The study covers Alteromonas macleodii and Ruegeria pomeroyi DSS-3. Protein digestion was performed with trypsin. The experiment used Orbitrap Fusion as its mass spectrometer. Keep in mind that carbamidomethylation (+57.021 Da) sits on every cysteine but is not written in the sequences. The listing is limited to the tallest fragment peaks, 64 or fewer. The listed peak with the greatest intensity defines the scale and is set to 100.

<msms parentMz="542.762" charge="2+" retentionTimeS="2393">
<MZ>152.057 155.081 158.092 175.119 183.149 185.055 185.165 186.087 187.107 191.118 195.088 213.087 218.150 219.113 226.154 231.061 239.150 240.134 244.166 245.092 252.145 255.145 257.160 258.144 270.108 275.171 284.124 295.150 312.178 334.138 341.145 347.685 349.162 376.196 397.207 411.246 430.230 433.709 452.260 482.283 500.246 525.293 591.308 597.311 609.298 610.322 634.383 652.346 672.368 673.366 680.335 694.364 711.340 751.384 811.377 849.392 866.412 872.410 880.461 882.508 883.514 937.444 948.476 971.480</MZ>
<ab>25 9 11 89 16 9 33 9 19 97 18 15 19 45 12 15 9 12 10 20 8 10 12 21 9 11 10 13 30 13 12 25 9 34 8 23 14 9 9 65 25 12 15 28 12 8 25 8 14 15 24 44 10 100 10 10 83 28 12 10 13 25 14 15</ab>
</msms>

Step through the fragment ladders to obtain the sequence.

Taking the precursor at m/z 542.762 with its charge of 2+, we get a neutral mass of 1083.509 Da.

Reading the y ions from the C-terminus, with water plus a proton (19.018) as the start:
y1 175.119: +156.101 = R
y2 312.178: +137.059 = H
y3 411.246: +99.068 = V
y4 482.283: +71.037 = A
y5 597.311: +115.028 = D
y6 694.364: +97.053 = P
y7 751.384: +57.020 = G
y8 866.412: +115.028 = D
y9 937.444: +71.032 = A
From the last y ion up to MH+: 147.07 = F

b ladder, starting at 1.007 for a proton, read from the N-terminus:
b2 219.113: +218.106 = maybe A + F; order not shown
b3 334.138: +115.025 = D

The matched peptide reads FADGPDAVHR and has a calculated mass of 1083.510 Da.

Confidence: very high
Fragment matches: 155.081 (GP internal), 158.092 (y_1-NH3), 175.119 (y_1), 191.118 (a_2), 213.087 (PD internal), 219.113 (b_2), 270.108 (DGP internal), 284.124 (PDA internal), 295.150 (y_2-NH3), 312.178 (y_2), 334.138 (b_3), 341.145 (ADGP internal), 347.685 (y_6 2+), 376.196 (y_7 2+), 411.246 (y_3), 433.709 (y_8 2+), 482.283 (y_4), 597.311 (y_5), 694.364 (y_6), 751.384 (y_7), 849.392 (y_8-NH3), 866.412 (y_8), 937.444 (y_9)